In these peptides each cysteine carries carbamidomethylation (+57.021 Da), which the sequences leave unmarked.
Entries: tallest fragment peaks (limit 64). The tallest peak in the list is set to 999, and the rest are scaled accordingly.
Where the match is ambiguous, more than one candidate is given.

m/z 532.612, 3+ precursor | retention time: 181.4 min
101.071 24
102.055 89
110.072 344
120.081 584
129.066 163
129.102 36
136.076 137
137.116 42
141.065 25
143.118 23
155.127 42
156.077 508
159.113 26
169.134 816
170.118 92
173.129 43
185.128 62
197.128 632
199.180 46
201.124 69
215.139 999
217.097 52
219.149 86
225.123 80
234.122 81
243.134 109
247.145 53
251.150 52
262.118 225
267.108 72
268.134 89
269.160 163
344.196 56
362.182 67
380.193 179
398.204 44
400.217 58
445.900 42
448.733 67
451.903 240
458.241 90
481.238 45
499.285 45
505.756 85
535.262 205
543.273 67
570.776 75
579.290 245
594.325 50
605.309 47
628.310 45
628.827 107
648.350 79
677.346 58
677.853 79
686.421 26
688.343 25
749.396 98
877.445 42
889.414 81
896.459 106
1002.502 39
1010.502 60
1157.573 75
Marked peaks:
mz,ion
156.08,y1 +H
269.16,y2 +I
398.20,y3 +E
535.26,y4 +H
268.13,y4(2+)
648.35,y5 +I
749.40,y6 +T
896.46,y7 +F
448.73,y7(2+)
1010.50,y8 +N
505.76,y8(2+)
1157.57,y9 +F
579.29,y9(2+)
628.83,y10(2+) +V
677.35,y11(2+) +P
451.90,y11(3+)
243.13,b2 +EI
251.15,y2-H2O
380.19,y3-H2O
570.78,y9-NH3(2+)
225.12,b2-H2O
102.06,a1
215.14,a2
169.13,internal PV-CO
197.13,internal PV
219.15,internal VF-CO
234.12,internal FN-CO
247.15,internal VF
262.12,internal FN
267.11,internal HE
344.20,internal PVF
458.24,internal PVFN
481.24,internal TIHE
605.31,internal PVFNF
110.07,immonium H
120.08,immonium F
677.85,y11(2+) 13C
First choice: EIPVFNFTIHEIH
Confidence: 0.99
Alternative assignments: none close
Mods: none
Chemical formula: C76H110N18O20
Intensity explained: 83%
Bonds covered: 11 of 12
Organism: Homo sapiens
Order not fixed by the main ion series: E1-I2

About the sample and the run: Species of origin: Homo sapiens. The sample: material: formalin-fixed paraffin-embedded tumor tissue; clinical group: diffuse large B-cell lymphoma; mixed: patient tumor and super-SILAC cell line standard; extract: tryptic peptides, strong anion exchange fractionation. Fragmentation used: HCD.